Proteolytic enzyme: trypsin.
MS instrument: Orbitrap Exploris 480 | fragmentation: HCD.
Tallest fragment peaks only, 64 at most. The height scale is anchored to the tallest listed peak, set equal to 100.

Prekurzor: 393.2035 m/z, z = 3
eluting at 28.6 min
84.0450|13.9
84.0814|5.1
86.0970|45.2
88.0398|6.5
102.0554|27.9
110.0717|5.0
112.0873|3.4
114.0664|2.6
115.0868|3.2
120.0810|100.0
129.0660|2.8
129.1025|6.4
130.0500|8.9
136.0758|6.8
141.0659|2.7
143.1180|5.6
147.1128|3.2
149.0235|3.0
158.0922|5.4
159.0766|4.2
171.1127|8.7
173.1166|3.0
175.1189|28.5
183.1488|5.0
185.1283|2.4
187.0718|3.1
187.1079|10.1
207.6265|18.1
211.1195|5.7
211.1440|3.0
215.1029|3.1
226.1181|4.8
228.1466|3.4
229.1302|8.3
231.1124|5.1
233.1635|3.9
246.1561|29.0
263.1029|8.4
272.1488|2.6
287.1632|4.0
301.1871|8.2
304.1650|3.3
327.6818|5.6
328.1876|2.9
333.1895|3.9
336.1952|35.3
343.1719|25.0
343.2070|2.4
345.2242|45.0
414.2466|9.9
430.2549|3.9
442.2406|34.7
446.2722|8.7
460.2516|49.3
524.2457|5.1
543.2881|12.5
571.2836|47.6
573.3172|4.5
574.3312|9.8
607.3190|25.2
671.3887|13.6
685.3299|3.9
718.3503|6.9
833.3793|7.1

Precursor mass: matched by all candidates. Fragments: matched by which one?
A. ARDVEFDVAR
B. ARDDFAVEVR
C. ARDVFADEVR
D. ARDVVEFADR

Candidate A. Matched b and y ions by option: 13 for A, 3 for B, 4 for C and 4 for D.

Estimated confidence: 0.99
What each peak is: 84.0450: imm(E-H2O), 88.0398: imm(D), 102.0554: imm(E), 112.0873: imm(R-NH3), 120.0810: imm(F), 143.1180: internal VA-CO, 158.0922: y1-NH3, 171.1127: internal VA, 173.1166: y3(2+), 175.1189: y1, 187.1079: internal DV-CO, 211.1195: b2-NH3, 215.1029: internal DV, 228.1466: b2, 229.1302: y2-NH3, 246.1561: y2, 263.1029: internal FD, 304.1650: y5(2+), 343.1719: b3, 345.2242: y3, 414.2466: a4, 442.2406: b4, 460.2516: y4, 543.2881: a5, 571.2836: b5, 607.3190: y5, 718.3503: b6, 833.3793: b7